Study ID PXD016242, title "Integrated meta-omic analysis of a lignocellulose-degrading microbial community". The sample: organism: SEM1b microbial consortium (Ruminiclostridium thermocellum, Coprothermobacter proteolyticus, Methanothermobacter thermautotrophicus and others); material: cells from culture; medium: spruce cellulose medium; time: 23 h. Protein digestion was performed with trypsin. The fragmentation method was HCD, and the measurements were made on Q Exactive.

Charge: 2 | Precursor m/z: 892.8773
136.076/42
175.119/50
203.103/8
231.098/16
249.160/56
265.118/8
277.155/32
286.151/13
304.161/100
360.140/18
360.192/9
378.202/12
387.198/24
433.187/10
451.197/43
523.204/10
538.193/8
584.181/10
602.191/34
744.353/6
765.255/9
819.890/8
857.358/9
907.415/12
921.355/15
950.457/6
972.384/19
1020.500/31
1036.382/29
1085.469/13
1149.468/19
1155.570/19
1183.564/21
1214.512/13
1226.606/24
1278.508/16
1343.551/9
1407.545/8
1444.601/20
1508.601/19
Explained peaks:
175.119: y1 +R
304.161: y2 +E
451.197: y3 +M(ox)
602.191: y4 +C(triox)
765.255: y5 +Y
921.355: y6 +R
1036.382: y7 +D
1149.468: y8 +I
1278.508: y9 +E
1407.545: y10 +E
1508.601: y11 +T
277.155: b2 +IY
378.202: b3 +T
1020.500: b8
1183.564: b9 +Y
286.151: y2-18
387.198: y3-64
433.187: y3-18
538.193: y4-64
584.181: y4-18
857.358: y6-64
972.384: y7-64
1085.469: y8-64
1214.512: y9-64
1343.551: y10-64
1444.601: y11-64
360.192: b3-18
249.160: a2
1155.570: a9
203.103: TE-28 internal
231.098: TE internal
265.118: YT internal
360.140: TEE internal
523.204: YTEE internal
136.076: imm. Y
Candidates, best first:
1. IYTEEIDRYC(triox)M(ox)ER (confidence 0.90)
Mods: trioxidation on C10 and oxidation on M11
Chemical formula: C73H113N19O29S2
Monoisotopic mass: 1783.7393 Da
Mass error: +0.4 ppm
Bond coverage: 11 of 12
From protein: Phosphoribosylamine--glycine ligase (purD, A3DEU8)
Position in protein: 236-248
Residues whose order the peaks leave open: I1-Y2